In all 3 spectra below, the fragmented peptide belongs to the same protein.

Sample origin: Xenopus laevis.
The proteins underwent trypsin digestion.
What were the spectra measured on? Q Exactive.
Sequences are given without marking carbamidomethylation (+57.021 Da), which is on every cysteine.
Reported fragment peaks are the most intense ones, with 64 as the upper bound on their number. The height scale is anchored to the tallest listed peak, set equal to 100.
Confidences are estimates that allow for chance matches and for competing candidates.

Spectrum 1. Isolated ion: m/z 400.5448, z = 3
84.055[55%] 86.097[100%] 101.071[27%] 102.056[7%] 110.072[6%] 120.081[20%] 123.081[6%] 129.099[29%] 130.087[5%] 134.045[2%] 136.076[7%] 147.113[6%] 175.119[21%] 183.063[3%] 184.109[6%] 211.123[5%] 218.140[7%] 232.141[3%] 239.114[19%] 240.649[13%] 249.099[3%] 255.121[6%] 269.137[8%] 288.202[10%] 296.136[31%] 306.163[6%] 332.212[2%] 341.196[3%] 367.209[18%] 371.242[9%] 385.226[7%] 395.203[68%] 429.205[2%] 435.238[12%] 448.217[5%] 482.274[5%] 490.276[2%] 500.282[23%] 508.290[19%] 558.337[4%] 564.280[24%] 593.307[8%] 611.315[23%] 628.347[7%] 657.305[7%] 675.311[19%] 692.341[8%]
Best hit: THGVIQEM(+15.99)IR
Reliability: near certain
Fragment matches:
84.055[55%][none] 86.097[100%][immonium L/I] 101.071[27%][immonium Q] 102.056[7%][immonium E] 110.072[6%][immonium H] 120.081[20%][none] 123.081[6%][none] 129.099[29%][none] 130.087[5%][none] 134.045[2%][none] 136.076[7%][none] 147.113[6%][none] 175.119[21%][y1+] 183.063[3%][none] 184.109[6%][none] 211.123[5%][none] 218.140[7%][none] 232.141[3%][none] 239.114[19%][b2+] 240.649[13%][none] 249.099[3%][none] 255.121[6%][none] 269.137[8%][none] 288.202[10%][y2+] 296.136[31%][b3+] 306.163[6%][none] 332.212[2%][none] 341.196[3%][none] 367.209[18%][a4+] 371.242[9%][y3-CH4SO+] 385.226[7%][none] 395.203[68%][b4+] 429.205[2%][none] 435.238[12%][y3+] 448.217[5%][none] 482.274[5%][none] 490.276[2%][b5-H2O+] 500.282[23%][y4-CH4SO+] 508.290[19%][b5+] 558.337[4%][none] 564.280[24%][y4+] 593.307[8%][none] 611.315[23%][none] 628.347[7%][none] 657.305[7%][none] 675.311[19%][y5-NH3+] 692.341[8%][y5+]

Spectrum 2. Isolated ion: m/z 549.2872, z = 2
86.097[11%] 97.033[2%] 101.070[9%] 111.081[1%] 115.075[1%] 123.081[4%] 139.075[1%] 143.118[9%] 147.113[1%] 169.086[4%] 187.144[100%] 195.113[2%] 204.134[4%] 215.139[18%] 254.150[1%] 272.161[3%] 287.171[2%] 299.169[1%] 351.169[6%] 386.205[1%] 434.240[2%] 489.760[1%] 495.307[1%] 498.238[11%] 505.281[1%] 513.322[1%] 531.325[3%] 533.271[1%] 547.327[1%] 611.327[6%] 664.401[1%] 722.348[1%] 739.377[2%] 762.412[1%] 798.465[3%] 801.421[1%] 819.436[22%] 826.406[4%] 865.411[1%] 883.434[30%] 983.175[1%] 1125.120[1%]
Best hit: TLGSQLFM(+15.99)GK
Reliability: near certain
Fragment matches:
86.097[11%][immonium L/I] 97.033[2%][none] 101.070[9%][immonium Q] 111.081[1%][none] 115.075[1%][none] 123.081[4%][none] 139.075[1%][none] 143.118[9%][none] 147.113[1%][y1+] 169.086[4%][none] 187.144[100%][a2+] 195.113[2%][none] 204.134[4%][y2+] 215.139[18%][b2+] 254.150[1%][b3-H2O+] 272.161[3%][b3+] 287.171[2%][y3-CH4SO+] 299.169[1%][none] 351.169[6%][y3+] 386.205[1%][internal LGSQ] 434.240[2%][y4-CH4SO+] 489.760[1%][y9-H2O++] 495.307[1%][none] 498.238[11%][y4+] 505.281[1%][none] 513.322[1%][none] 531.325[3%][none] 533.271[1%][none] 547.327[1%][y5-CH4SO+] 611.327[6%][y5+] 664.401[1%][none] 722.348[1%][y6-NH3+] 739.377[2%][y6+] 762.412[1%][y7-CH4SO+] 798.465[3%][none] 801.421[1%][none] 819.436[22%][y8-CH4SO+] 826.406[4%][y7+] 865.411[1%][none] 883.434[30%][y8+] 983.175[1%][none] 1125.120[1%][none]

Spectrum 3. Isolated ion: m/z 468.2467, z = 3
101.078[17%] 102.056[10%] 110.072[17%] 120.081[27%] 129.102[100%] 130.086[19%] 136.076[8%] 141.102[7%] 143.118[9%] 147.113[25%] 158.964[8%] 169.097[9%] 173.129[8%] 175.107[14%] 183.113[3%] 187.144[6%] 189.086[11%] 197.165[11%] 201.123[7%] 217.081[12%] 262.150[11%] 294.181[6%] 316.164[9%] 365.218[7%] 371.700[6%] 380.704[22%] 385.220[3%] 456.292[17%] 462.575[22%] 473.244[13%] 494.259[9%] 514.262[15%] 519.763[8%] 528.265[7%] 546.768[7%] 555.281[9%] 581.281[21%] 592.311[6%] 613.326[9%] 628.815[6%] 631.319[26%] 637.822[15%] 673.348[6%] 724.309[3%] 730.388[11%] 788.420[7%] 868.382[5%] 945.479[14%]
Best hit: KLSESQVHEAFK
Reliability: very likely
Fragment matches:
101.078[17%][none] 102.056[10%][immonium E] 110.072[17%][immonium H] 120.081[27%][immonium F] 129.102[100%][y1-H2O+] 130.086[19%][y1-NH3+] 136.076[8%][none] 141.102[7%][none] 143.118[9%][none] 147.113[25%][y1+] 158.964[8%][none] 169.097[9%][none] 173.129[8%][internal LS-CO] 175.107[14%][none] 183.113[3%][y3++] 187.144[6%][none] 189.086[11%][internal SE-CO] 197.165[11%][none] 201.123[7%][internal LS] 217.081[12%][internal SE] 262.150[11%][none] 294.181[6%][y2+] 316.164[9%][y5++] 365.218[7%][y3+] 371.700[6%][none] 380.704[22%][none] 385.220[3%][none] 456.292[17%][none] 462.575[22%][p-NH3+++] 473.244[13%][y8++] 494.259[9%][y4+] 514.262[15%][none] 519.763[8%][b9++] 528.265[7%][b5-NH3+] 546.768[7%][b10-NH3++] 555.281[9%][b10++] 581.281[21%][y10++] 592.311[6%][none] 613.326[9%][none] 628.815[6%][b11++] 631.319[26%][y5+] 637.822[15%][y11++] 673.348[6%][b6+] 724.309[3%][none] 730.388[11%][y6+] 788.420[7%][none] 868.382[5%][none] 945.479[14%][y8+]

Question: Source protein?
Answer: Serine protease inhibitor A6 (serpina6, Q00387).

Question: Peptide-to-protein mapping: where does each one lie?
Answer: KLSESQVHEAFK (131-142), THGVIQEMIR (210-219), TLGSQLFMGK (419-428).

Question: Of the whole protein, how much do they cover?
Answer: 32 out of 436 residues (7%).